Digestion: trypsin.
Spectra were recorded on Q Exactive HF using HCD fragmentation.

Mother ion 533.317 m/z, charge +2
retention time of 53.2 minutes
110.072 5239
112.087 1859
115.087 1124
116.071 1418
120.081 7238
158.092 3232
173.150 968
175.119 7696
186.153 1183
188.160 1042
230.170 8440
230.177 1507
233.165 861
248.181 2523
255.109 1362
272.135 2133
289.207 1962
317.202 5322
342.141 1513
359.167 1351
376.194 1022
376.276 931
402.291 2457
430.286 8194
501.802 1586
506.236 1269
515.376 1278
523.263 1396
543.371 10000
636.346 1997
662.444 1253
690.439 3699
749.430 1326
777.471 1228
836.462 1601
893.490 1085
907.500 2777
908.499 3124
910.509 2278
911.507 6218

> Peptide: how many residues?
The peptide has 7 residues.

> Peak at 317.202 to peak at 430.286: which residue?
It works out to 113.084, which fits leucine or isoleucine (L/I) (residue mass 113.084).

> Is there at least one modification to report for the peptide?
Yes, list a TMT 6/10/11-plex tag on the N-terminus.

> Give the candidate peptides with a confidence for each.
* (tmt)-SILFSNR	0.99

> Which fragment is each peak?
imm. R-NH3 at 112.09; imm. F at 120.08; y1-NH3 at 158.09; y1 at 175.12; cleaved tag at 230.17; y2-NH3 at 272.14; a1 at 289.21; b1 at 317.20; y3-NH3 at 359.17; y3 at 376.19; a2 at 402.29; b2 at 430.29; y4-NH3 at 506.24; a3 at 515.38; y4 at 523.26; b3 at 543.37; y5 at 636.35; a4 at 662.44; b4 at 690.44; y6 at 749.43; b5 at 777.47

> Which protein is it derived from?
Tetratricopeptide repeat protein 1 (TTC1, Q99614), residues 155 to 161.

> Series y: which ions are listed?
y1, y3, y4, y5 and y6.

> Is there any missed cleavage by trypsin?
No, none.